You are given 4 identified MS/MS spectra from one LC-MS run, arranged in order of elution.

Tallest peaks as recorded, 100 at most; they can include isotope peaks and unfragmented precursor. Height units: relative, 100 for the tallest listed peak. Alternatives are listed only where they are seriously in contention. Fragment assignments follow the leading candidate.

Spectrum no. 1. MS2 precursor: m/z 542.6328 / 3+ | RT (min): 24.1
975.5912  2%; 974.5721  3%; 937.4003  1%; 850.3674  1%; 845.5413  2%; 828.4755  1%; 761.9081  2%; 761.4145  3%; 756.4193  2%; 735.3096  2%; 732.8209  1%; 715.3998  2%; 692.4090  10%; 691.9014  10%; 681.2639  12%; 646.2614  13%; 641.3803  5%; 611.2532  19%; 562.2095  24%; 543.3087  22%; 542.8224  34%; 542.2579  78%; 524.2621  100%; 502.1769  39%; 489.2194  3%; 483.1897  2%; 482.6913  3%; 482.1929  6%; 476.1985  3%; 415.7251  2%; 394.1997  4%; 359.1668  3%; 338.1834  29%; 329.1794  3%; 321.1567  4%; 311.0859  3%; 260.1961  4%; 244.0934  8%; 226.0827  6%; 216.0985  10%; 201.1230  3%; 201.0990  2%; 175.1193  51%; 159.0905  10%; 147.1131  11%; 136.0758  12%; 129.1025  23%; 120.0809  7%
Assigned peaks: 147.1131 y1+, 260.1961 y2+, 845.5413 y7+, 974.5721 y8+, 641.3803 y11++, 691.9014 y12++, 756.4193 y13++, 244.0934 b2+, 129.1025 y1-H2O+, 226.0827 b2-H2O+, 216.0985 a2+, 692.4090 y12++ iso1
Proposed sequence: NETVAHEDKTKLLK
Probability correct: 90%
Bond coverage: 7 of 13 | Protein's organism: Mus musculus | Order not shown by the fragments: V4-H6, D8-L12

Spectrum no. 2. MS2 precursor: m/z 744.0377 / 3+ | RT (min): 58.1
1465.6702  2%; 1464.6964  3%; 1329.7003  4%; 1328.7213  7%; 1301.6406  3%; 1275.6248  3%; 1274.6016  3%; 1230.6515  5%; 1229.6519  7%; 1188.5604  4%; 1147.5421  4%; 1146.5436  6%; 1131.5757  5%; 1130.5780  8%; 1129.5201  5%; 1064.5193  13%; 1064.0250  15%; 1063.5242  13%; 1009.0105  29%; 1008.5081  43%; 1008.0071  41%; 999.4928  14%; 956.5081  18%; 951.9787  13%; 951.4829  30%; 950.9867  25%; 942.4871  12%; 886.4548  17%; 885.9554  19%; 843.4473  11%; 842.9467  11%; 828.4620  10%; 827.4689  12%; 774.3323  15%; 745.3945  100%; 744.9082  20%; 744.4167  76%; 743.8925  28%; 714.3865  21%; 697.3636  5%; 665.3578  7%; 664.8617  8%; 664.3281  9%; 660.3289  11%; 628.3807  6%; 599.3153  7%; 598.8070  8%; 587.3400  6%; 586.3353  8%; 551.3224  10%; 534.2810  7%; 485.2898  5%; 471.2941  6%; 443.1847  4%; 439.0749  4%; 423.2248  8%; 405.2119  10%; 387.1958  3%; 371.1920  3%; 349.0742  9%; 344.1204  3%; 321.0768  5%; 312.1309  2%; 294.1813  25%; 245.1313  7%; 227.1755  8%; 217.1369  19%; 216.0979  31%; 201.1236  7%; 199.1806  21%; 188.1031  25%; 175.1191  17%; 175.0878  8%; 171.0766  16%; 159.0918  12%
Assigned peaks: 294.1813 y2+, 423.2248 y3+, 551.3224 y4+, 714.3865 y5+, 827.4689 y6+, 956.5081 y7+, 842.9467 y13++, 950.9867 y15++, 1008.0071 y16++, 216.0979 b2+, 1146.5436 b10+, 1274.6016 b11+, 405.2119 y3-H2O+, 697.3636 y5-NH3+, 534.2810 y8-NH3++, 999.4928 y16-NH3++, 312.1309 b3-H2O+, 1129.5201 b10-NH3+, 188.1031 a2+, 371.1920 int. LQE, 843.4473 y13++ iso1, 951.4829 y15++ iso1, 951.9787 y15++ iso2, 1008.5081 y16++ iso1, 1009.0105 y16++ iso2, 1147.5421 b10+ iso1
Proposed sequence: NTNSETRETLQELYKEFK
Probability correct: 99%
Bond coverage: 10 of 17 | Protein's organism: Mus musculus | Order not shown by the fragments: N1-T2, S4-E5, T6-L10, F17-K18

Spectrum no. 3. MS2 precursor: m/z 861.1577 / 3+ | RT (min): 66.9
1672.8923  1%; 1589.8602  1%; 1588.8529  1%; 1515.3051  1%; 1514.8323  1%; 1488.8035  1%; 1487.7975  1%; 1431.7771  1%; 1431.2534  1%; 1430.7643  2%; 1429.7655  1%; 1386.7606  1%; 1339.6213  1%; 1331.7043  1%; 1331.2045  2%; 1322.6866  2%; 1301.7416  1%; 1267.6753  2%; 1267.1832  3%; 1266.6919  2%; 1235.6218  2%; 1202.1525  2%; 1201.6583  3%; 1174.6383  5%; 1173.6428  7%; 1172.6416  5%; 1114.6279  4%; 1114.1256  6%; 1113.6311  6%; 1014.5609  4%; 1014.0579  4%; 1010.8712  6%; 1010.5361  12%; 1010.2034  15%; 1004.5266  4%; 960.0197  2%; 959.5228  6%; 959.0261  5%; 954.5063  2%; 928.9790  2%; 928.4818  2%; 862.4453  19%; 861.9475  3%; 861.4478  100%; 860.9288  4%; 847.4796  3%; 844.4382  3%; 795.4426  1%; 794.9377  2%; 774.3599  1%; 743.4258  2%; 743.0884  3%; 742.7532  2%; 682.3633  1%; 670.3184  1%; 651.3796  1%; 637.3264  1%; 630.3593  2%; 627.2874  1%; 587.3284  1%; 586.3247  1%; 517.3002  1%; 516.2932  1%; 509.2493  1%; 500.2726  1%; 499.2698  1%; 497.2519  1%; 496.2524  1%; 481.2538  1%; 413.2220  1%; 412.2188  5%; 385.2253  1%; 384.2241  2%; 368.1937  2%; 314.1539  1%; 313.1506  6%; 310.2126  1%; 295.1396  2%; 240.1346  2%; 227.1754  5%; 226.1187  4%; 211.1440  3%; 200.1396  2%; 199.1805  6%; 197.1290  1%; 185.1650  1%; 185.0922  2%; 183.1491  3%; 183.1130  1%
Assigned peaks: 630.3593 y6+, 1386.7606 y13+, 1487.7975 y14+, 1588.8529 y15+, 794.9377 y15++, 959.0261 y18++, 1113.6311 y21++, 742.7532 y21+++, 227.1754 b2+, 199.1805 a2+, 743.0884 y21+++ iso1, 743.4258 y21+++ iso2, 795.4426 y15++ iso1, 959.5228 y18++ iso1, 960.0197 y18++ iso2, 1114.1256 y21++ iso1, 1114.6279 y21++ iso2, 1488.8035 y14+ iso1, 1589.8602 y15+ iso1
Proposed sequence: LLEPLVTQVTTLVNTNSKGPSNKK
Probability correct: 90%
Bond coverage: 7 of 23 | Protein's organism: Mus musculus | Order not shown by the fragments: P4-V6, T7-V9, L12-K18, G19-K24
Probably mixed in: SPQVPAAQQMLNFPEKNKEKPIDLQNFGLR, charge 4, m/z 860.20; its peaks: 185.0922 b2+, 313.1506 b3+, 412.2188 b4+, 847.4796 y7+, 1172.6416 y10+

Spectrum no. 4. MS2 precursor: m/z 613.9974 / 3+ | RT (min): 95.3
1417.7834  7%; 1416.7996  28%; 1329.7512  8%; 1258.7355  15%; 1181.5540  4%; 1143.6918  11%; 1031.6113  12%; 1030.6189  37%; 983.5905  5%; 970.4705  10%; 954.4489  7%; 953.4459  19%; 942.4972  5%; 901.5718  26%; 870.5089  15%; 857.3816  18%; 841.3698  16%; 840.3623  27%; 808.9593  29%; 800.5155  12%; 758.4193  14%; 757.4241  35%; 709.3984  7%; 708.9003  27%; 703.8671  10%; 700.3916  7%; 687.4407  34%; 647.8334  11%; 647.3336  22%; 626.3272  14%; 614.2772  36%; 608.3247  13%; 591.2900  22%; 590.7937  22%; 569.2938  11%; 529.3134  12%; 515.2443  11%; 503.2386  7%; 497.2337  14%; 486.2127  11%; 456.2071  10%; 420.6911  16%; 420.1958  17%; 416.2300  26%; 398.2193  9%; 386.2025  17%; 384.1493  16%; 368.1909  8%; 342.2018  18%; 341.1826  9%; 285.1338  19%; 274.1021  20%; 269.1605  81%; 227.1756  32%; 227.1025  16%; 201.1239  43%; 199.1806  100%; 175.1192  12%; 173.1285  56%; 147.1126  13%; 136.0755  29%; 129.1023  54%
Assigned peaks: 269.1605 y2+, 416.2300 y3+, 529.3134 y4+, 757.4241 y6+, 870.5089 y7+, 983.5905 y8+, 503.2386 b4+, 970.4705 b8+, 398.2193 y3-H2O+, 486.2127 b4-NH3+, 840.3623 b7-NH3+, 420.1958 b7-H2O++, 420.6911 b7-NH3++, 953.4459 b8-NH3+, 1181.5540 b10-NH3+, 590.7937 b10-H2O++, 647.3336 b11-H2O++, 608.3247 precursor-NH3+++, 342.2018 int. LID, 591.2900 b10-H2O++ iso1, 647.8334 b11-H2O++ iso1, 841.3698 b7-NH3+ iso1, 954.4489 b8-NH3+ iso1
Proposed sequence: QSMRQPELIDLLFHL
Probability correct: 99%
Bond coverage: 7 of 14 | Protein's organism: Mus musculus | Order not shown by the fragments: Q1-R4, Q5-E7, D10-L11, H14-L15

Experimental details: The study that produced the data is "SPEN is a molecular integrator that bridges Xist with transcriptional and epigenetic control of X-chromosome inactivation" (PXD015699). organism=Mus musculus. Conditions of this sample: material: nuclear extract; extract: GFP-trap immunoprecipitate. Digestion: trypsin. Fragmentation by HCD; spectra measured on Q Exactive HF-X.